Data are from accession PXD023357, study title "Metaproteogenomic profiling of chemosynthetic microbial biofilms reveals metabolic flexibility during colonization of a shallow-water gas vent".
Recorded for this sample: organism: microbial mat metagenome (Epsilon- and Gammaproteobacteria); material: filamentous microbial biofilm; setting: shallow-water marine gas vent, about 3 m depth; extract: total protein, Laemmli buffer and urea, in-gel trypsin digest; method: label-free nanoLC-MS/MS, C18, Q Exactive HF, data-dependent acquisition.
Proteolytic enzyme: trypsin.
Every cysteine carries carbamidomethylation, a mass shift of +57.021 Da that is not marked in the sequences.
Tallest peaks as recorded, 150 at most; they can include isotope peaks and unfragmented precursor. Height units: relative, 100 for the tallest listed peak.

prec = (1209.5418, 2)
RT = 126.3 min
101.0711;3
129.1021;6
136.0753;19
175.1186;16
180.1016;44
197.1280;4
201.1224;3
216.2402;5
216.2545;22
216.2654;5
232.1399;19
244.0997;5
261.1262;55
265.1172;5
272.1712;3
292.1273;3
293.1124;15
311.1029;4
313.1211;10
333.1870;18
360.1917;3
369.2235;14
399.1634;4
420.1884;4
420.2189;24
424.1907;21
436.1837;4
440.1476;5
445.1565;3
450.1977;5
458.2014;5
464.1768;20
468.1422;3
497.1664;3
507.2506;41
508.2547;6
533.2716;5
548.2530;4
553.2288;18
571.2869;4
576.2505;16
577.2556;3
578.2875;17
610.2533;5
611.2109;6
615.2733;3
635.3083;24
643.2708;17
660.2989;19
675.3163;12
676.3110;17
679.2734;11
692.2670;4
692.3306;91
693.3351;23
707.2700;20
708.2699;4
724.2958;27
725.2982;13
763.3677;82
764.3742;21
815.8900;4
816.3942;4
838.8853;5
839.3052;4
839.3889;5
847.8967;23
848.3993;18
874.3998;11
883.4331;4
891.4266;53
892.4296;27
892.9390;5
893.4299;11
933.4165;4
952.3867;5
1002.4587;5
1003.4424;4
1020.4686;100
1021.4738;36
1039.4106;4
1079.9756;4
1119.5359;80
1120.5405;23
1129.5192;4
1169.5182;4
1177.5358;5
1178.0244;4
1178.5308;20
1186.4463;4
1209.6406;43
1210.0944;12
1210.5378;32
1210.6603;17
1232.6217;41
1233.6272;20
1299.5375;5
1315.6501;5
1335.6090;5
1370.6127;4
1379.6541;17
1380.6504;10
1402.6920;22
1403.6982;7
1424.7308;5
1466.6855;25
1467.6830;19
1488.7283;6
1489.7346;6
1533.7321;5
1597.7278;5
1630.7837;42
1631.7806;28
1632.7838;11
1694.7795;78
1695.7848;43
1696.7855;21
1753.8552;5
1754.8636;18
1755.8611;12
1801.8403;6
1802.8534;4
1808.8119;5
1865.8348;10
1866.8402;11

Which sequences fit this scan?
1. LM[+15.9949]YEGNPMSM[+15.9949]IVEQAGGASSTGR, near certain

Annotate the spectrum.
101.0711 immonium Q; 136.0753 immonium Y; 175.1186 y1; 197.1280 b2-CH4SO; 232.1399 y2; 261.1262 b2; 265.1172 internal YE-CO; 293.1124 internal YE; 311.1029 internal M[+15.9949]Y; 333.1870 y3; 360.1917 b3-CH4SO; 420.2189 y4; 424.1907 b3; 440.1476 internal M[+15.9949]YE; 464.1768 internal YEGN; 497.1664 internal M[+15.9949]YEG; 507.2506 y5; 508.2547 y5 isotope; 553.2288 b4; 576.2505 internal PMSM[+15.9949]I; 577.2556 internal PMSM[+15.9949]I isotope; 578.2875 y6; 610.2533 b5; 635.3083 y7; 660.2989 b6-CH4SO; 675.3163 internal PMSM[+15.9949]IV; 692.3306 y8; 693.3351 y8 isotope; 707.2700 b6-NH3; 708.2699 b6-NH3 isotope; 724.2958 b6; 725.2982 b6 isotope; 763.3677 y9; 764.3742 y9 isotope; 815.8900 y17-CH4SO++; 816.3942 y17-CH4SO++ isotope; 838.8853 y17-H2O++; 839.3889 y17-H2O++ isotope; 847.8967 y17++; 848.3993 y17++ isotope; 874.3998 y10-NH3; 891.4266 y10; 892.4296 y10 isotope; 893.4299 y10 2nd isotope; 933.4165 y19++; 952.3867 b8; 1002.4587 y11-H2O; 1003.4424 y11-NH3; 1020.4686 y11; 1021.4738 y11 isotope; 1039.4106 b9; 1119.5359 y12; 1120.5405 y12 isotope; 1177.5358 p-CH4SO++; 1186.4463 b10; 1232.6217 y13; 1233.6272 y13 isotope; 1299.5375 b11; 1315.6501 y14-CH4SO; 1379.6541 y14; 1380.6504 y14 isotope; 1402.6920 y15-CH4SO; 1403.6982 y15-CH4SO isotope; 1466.6855 y15; 1467.6830 y15 isotope; 1533.7321 y16-CH4SO; 1597.7278 y16; 1630.7837 y17-CH4SO; 1631.7806 y17-CH4SO isotope; 1632.7838 y17-CH4SO 2nd isotope; 1694.7795 y17; 1695.7848 y17 isotope; 1696.7855 y17 2nd isotope; 1801.8403 y19-CH4SO; 1802.8534 y19-CH4SO isotope; 1808.8119 y18; 1865.8348 y19; 1866.8402 y19 isotope

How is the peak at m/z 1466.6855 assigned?
m/z 1466.6855 is labelled y15, which refers to the last 15 residues (SMIVEQAGGASSTGR), charge 1+.

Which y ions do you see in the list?
y1, y2, y3, y4, y5, y6, y7, y8, y9, y10, y11, y12, y13, y14, y15, y16, y17, y18 and y19.

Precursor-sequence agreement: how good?
The mass error is +1.2 ppm, as the calculated m/z is 1209.5403.

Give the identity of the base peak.
Peak m/z 1020.4686 -> y11: the last 11 residues (EQAGGASSTGR), charge 1+.